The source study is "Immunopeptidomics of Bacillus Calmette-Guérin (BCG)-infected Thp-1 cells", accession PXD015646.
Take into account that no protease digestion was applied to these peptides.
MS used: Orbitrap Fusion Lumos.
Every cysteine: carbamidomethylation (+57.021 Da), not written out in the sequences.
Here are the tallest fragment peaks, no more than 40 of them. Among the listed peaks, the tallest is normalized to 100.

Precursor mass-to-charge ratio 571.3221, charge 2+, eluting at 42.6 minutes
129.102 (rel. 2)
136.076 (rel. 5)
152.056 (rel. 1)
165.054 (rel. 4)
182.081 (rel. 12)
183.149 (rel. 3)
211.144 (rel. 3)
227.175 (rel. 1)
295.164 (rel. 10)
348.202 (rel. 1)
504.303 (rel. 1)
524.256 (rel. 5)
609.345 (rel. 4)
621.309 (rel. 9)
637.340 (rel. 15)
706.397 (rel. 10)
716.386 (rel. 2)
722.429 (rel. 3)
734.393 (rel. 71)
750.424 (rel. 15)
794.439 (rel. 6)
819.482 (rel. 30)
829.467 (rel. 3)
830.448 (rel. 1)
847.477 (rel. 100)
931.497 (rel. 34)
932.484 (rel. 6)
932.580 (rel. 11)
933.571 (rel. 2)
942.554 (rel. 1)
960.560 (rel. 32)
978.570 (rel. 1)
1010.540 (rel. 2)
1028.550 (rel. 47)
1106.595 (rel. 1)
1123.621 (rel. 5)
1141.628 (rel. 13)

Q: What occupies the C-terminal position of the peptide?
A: Tyrosine, i.e. Y.

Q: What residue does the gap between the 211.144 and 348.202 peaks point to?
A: The peaks are 137.058 apart, matching histidine (H) with residue mass 137.059.

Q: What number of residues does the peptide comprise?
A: Residue count: 9.

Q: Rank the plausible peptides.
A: PLHSWLILY
Assignment confidence: 98%

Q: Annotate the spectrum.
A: imm(Y) = 136.076, y1 = 182.081, a2 = 183.149, b2 = 211.144, int LI = 227.175, y2 = 295.164, b3 = 348.202, int LHSW = 524.256, b5 = 621.309, a6 = 706.397, b6-H2O = 716.386, b6 = 734.393, y6 = 794.439, a7 = 819.482, b7-H2O = 829.467, b7 = 847.477, y7 = 931.497, b8-H2O = 942.554, b8 = 960.560, prec = 1141.628